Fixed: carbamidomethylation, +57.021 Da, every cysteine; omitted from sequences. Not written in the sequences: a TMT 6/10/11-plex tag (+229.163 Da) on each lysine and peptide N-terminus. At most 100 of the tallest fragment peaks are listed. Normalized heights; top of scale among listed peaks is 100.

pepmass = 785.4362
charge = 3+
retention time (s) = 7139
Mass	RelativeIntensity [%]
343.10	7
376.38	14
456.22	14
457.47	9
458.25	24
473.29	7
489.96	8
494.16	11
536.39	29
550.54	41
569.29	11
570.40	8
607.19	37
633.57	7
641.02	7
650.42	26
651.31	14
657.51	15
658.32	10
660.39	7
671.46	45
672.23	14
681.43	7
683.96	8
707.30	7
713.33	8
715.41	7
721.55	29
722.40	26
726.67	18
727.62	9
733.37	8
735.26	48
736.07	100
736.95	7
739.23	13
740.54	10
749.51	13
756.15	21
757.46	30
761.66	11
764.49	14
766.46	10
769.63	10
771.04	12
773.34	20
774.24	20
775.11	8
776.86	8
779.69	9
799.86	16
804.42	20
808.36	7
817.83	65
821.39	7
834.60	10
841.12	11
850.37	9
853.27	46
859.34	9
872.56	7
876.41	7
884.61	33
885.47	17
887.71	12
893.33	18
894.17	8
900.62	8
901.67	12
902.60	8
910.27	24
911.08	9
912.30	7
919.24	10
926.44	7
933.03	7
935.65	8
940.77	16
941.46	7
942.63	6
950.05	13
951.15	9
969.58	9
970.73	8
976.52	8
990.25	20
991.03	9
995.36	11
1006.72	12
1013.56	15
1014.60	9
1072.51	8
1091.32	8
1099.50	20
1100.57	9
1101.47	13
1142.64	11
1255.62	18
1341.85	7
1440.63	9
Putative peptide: KNVDAILEEYANCK
Confidence: very strong, 99%
Chemical formula: C95[13C]12H175N22[15N]3O31S | Calculated monoisotopic mass: 2353.2920 Da | Mass error: -2.2 ppm | Explained intensity: 40% | Bond coverage: 9 of 13 | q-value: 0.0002 | Source protein: Mortality factor 4-like protein 2 (MORF4L2, Q15014) | Residues: 153-166 | Measured neutral mass: 2353.287 Da
Interpreted peaks:
* 376.38 = y1
* 494.16 = b5(2+)
* 536.39 = y2
* 550.54 = b6(2+)
* 607.19 = b7(2+)
* 650.42 = y3
* 651.31 = y3 iso1
* 671.46 = b8(2+)
* 721.55 = y4
* 736.07 = b9(2+)
* 779.69 = parent-H2O(3+)
* 817.83 = b10(2+)
* 853.27 = b11(2+)
* 884.61 = y5 or y13(2+)
* 910.27 = b12(2+)
* 969.58 = b5-NH3
* 990.25 = b13(2+)
* 1013.56 = y6
* 1014.60 = y6 iso1
* 1142.64 = y7
* 1255.62 = y8
* 1341.85 = b8

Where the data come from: Organism of origin: Homo sapiens. Digested with trypsin. Instrument: Orbitrap Fusion Lumos; fragmentation: CID. Fragment tolerance: 0.5 m/z.